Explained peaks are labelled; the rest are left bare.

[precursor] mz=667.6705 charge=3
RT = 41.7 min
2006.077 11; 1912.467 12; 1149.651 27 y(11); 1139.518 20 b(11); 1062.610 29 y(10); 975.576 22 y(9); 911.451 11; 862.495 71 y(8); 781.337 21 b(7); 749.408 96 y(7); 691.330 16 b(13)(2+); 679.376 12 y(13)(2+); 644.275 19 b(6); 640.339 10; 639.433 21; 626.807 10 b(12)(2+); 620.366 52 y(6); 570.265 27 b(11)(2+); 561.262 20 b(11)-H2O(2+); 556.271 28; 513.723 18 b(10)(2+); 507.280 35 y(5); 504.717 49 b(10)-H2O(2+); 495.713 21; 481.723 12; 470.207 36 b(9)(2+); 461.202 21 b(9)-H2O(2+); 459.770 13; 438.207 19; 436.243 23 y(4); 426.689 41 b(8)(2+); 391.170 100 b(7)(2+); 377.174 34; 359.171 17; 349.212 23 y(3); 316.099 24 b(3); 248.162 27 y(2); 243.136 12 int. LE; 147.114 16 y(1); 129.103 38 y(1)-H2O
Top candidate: [Gln->pyro-Glu]-QGM[Oxidation]KAEHASSLLELASTTK, very strong
Modified residues: cyclisation to pyroglutamate on the N-terminus and oxidation on M3
Molecular formula: C84H141N23O31S
Cleavages seen: 14 of 18
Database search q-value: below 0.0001
Measured neutral mass: 1999.990 Da

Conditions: The digesting enzyme was trypsin. Mass spectrometer Orbitrap Exploris 480, fragmentation HCD.